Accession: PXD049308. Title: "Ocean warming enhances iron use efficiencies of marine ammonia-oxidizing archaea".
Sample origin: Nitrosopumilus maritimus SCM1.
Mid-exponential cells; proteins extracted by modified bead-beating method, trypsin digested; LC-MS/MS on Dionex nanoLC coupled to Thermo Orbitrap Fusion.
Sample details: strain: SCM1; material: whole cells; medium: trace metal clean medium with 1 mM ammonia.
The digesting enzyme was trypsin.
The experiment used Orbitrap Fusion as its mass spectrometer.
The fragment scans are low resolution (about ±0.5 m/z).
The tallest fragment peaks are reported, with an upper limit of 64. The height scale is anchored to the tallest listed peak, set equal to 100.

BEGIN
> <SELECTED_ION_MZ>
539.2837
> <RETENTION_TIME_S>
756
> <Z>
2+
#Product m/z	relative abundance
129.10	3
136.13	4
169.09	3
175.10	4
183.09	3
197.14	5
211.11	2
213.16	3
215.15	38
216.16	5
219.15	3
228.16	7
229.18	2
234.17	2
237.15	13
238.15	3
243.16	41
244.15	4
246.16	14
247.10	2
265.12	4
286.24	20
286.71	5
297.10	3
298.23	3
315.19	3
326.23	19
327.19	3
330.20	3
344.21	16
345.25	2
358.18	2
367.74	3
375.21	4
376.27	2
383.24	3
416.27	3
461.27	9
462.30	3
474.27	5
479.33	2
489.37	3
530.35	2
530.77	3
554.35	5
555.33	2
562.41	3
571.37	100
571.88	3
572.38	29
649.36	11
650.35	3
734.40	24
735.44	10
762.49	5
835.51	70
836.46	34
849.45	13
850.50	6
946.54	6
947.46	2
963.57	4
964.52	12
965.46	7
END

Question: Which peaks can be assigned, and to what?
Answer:
136.13 imm. Y
175.10 y1
215.15 a2
228.16 y2-H2O
243.16 b2
246.16 y2
286.24 y5++
326.23 b3-H2O
344.21 b3
358.18 y3-NH3
367.74 y6++
375.21 y3
474.27 y4
530.35 prec-H2O++
554.35 y5-NH3
555.33 y5-NH3 iso1
571.37 y5
734.40 y6
735.44 y6 iso1
835.51 y7
836.46 y7 iso1
946.54 y8-H2O
964.52 y8
965.46 y8 iso1

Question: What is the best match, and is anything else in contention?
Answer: LETYPVEAR
P(correct): 99%

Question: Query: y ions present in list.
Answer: y1, y2, y3, y4, y5, y6, y7 and y8.